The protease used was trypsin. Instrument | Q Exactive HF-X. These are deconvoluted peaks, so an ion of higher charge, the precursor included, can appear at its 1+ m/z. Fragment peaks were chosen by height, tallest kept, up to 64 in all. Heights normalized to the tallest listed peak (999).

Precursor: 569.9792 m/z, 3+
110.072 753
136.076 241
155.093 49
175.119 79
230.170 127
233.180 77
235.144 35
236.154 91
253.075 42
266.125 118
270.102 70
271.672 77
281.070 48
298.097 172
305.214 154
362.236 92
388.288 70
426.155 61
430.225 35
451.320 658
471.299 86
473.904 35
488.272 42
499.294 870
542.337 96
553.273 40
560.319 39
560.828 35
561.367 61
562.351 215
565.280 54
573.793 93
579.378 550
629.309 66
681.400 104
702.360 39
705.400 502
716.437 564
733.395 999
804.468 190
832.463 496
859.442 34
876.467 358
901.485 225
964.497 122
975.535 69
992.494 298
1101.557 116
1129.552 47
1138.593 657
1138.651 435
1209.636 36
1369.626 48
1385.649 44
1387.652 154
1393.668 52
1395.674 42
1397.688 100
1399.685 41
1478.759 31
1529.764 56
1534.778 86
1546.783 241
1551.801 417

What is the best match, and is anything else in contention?
(tmtpro)-GHAYVC(cam)HQK(tmtpro) (0.99)

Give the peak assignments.
- 110.072: Imm-H
- 136.076: Imm-Y
- 266.125: int HQ
- 270.102: int C(cam)H-CO
- 298.097: int C(cam)H
- 305.214: tag ion
- 362.236: b1
- 426.155: int C(cam)HQ
- 430.225: y4-NH3^2+
- 451.320: y1
- 471.299: a2
- 488.272: y5^2+
- 499.294: b2
- 542.337: a3
- 561.367: y2-H2O
- 562.351: y2-NH3
- 565.280: b7^2+
- 579.378: y2
- 629.309: b8^2+
- 705.400: a4
- 716.437: y3
- 733.395: b4
- 804.468: a5
- 832.463: b5
- 859.442: y4-NH3
- 876.467: y4
- 964.497: a6
- 975.535: y5
- 992.494: b6
- 1101.557: a7
- 1129.552: b7
- 1138.593: y6
- 1209.636: y7

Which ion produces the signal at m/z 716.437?
Identity of m/z 716.437: y3 - the last 3 residues (HQK), charge 1+.

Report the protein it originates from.
Glutamine--tRNA ligase (QARS, A0A9F2WF58), residues 361 to 369.

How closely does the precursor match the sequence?
The theoretical value, m/z 569.9797, yields a relative error of -0.8 ppm.

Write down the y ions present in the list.
y1, y2, y3, y4, y5, y6 and y7.